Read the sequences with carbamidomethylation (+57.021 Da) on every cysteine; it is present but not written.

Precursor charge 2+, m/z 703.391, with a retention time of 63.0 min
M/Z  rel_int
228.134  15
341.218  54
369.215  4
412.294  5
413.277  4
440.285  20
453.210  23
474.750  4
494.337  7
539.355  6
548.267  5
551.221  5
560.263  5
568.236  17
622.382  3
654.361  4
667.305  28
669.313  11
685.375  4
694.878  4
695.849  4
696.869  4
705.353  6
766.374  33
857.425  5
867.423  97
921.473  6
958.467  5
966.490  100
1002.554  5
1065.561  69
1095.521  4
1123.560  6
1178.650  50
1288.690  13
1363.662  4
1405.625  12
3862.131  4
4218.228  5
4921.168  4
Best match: VQLVVTVVDYDR (confident)
Chemical formula: C63H104N16O20
Bonds covered: 8 of 11
Residues the ladder does not order: V1-Q2, Y10-R12
Interpreted peaks: [(228.134, "b2"), (341.218, "b3"), (412.294, "a4"), (413.277, "internal-LVVT"), (440.285, "b4"), (453.210, "y3"), (539.355, "b5"), (568.236, "y4"), (667.305, "y5"), (694.878, "precursor-NH3²⁺"), (766.374, "y6"), (867.423, "y7"), (966.490, "y8"), (1065.561, "y9"), (1178.650, "y10"), (1288.690, "y11-H2O")]

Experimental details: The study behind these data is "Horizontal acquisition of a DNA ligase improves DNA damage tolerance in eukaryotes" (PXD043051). organism=Adineta vaga. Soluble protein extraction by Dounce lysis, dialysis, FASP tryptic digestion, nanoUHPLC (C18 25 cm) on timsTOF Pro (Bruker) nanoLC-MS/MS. Digest: trypsin. Instrument: timsTOF Pro.